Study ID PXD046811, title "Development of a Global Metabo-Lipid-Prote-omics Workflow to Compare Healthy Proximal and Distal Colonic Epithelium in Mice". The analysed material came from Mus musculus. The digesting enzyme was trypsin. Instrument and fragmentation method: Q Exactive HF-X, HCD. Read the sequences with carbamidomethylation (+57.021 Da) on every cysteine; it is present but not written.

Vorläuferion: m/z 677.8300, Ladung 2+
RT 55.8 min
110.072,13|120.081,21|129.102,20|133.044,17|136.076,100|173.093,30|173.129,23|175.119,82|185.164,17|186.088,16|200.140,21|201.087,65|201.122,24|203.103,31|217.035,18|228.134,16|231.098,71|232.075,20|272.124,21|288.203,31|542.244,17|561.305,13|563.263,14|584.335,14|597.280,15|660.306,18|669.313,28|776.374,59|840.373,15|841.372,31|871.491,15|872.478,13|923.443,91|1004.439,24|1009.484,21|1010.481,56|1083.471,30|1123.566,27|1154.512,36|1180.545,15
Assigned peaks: y1 +R (175.119), y4 +EMQ (563.263), y7 +MTK (923.443), y8 +S (1010.481), y10 +GS (1154.512), b2 +IS (201.122), b11 (1180.545), a2 (173.129), prec-NH3(2+) (669.313)
ID: ISGSSMTKEMQR
Certainty: 0.90
Molecular formula: C53H95N17O20S2
Theoretical neutral mass: 1353.6381 Da
Bond coverage: 5 of 11
Protein match: Uncharacterized protein C10orf62 homolog (Q80Y39)
Position in protein: 94-105
Precursor neutral mass: 1353.645 Da
Residues the ladder does not order: I1-S2, G3-S4, M6-K8, E9-Q11